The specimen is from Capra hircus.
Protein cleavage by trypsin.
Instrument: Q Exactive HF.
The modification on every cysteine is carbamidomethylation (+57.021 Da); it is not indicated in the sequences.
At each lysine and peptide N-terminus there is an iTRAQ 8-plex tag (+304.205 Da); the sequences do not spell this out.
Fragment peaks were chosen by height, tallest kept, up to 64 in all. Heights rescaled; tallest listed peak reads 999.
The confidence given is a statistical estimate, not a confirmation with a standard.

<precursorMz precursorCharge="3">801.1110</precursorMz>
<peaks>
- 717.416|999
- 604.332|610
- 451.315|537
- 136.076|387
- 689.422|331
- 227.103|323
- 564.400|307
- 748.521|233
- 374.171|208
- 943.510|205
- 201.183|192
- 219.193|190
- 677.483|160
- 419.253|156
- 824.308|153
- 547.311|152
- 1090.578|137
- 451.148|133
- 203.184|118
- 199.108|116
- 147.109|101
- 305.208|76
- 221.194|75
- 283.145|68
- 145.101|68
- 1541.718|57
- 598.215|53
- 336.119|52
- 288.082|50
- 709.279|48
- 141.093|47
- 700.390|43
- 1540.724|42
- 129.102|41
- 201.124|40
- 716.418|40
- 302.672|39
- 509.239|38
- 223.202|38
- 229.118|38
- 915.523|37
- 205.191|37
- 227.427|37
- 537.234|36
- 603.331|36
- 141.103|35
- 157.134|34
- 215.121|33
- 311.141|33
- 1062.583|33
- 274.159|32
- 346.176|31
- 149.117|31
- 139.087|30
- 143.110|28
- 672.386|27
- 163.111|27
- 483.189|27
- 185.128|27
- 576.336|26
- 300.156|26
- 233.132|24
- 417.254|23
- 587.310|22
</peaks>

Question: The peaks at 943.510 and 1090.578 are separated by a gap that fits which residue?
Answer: The spacing of 147.068 matches phenylalanine (F), whose residue mass is 147.068.

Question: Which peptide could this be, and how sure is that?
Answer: NQGIPEFYGDDIALLK (99%)

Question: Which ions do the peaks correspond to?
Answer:
- imm Y, 136.08
- int IA-28, 157.13
- int IA, 185.13
- int PE-28, 199.11
- int DI-28, 201.12
- int PE, 227.10
- int DI, 229.12
- int GDD, 288.08
- int DIA, 300.16
- int YGD, 336.12
- int PEF, 374.17
- b1, 419.25
- y1, 451.32
- int FYGD, 483.19
- int PEFY, 537.23
- b2, 547.31
- y2, 564.40
- a3, 576.34
- b3-17, 587.31
- b3, 604.33
- y3, 677.48
- a4, 689.42
- b4-17, 700.39
- int PEFYGD, 709.28
- b4, 717.42
- y4, 748.52
- b6, 943.51
- a7, 1062.58
- b7, 1090.58
- b11, 1540.72
- b11+i, 1541.72

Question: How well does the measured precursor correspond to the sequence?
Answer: m/z calculated: 801.1123. Resulting error: -1.6 ppm.

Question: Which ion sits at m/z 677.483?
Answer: m/z 677.483: y3, the last 3 residues (LLK), charge 1+.

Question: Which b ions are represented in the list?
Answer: b1, b2, b3, b4, b6, b7 and b11.

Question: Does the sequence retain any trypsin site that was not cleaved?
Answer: There are none.